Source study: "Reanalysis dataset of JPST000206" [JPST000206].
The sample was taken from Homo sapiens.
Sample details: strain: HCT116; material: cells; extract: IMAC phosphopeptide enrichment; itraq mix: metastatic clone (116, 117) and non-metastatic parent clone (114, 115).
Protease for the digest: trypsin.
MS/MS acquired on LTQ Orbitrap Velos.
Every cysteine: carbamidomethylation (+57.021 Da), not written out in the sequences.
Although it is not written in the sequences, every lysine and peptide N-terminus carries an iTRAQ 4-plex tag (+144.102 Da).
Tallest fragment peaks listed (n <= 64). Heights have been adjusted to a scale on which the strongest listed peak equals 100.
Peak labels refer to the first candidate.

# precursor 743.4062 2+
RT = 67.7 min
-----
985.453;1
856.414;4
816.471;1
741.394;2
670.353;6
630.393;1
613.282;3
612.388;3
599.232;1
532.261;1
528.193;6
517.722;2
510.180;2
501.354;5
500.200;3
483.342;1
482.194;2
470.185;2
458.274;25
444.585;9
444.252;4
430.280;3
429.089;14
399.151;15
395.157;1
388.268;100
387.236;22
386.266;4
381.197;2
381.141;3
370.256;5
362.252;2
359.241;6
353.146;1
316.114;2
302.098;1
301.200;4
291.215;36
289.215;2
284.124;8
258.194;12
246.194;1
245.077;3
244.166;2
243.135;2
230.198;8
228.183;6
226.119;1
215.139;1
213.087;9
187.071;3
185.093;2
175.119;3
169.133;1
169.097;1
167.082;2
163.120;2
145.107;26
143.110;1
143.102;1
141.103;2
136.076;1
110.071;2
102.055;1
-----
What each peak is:
ion	m/z
imm. E	102.06
int. AP-CO	141.10
tag ion	145.11
int. AP	169.10
int. PD-CO	185.09
int. DA	187.07
int. PD	213.09
int. EL-CO	215.14
a1	230.20
int. EL	243.14
int. DE	245.08
b1	258.19
int. APD	284.12
y1	291.22
int. DAD	302.10
int. ADE	316.11
a2	359.24
y2-H2O	370.26
b2	387.24
y2	388.27
int. PDAD	399.15
a3	430.28
b3	458.27
y3-H2O	483.34
y3	501.35
int. PDADE	528.19
y4-H2O	612.39
y4	630.39
b5	670.35
b6	741.39
b7	856.41
b8	985.45
Peptide: LEAPDADELPK
P(correct): 99%
Next best: -
Mods: only the fixed ones
Molecular formula: C60[13C]6H108N14[15N]2O22
Mass error: +0.8 ppm
Intensity explained: 79%
Cleavages seen: 9 of 10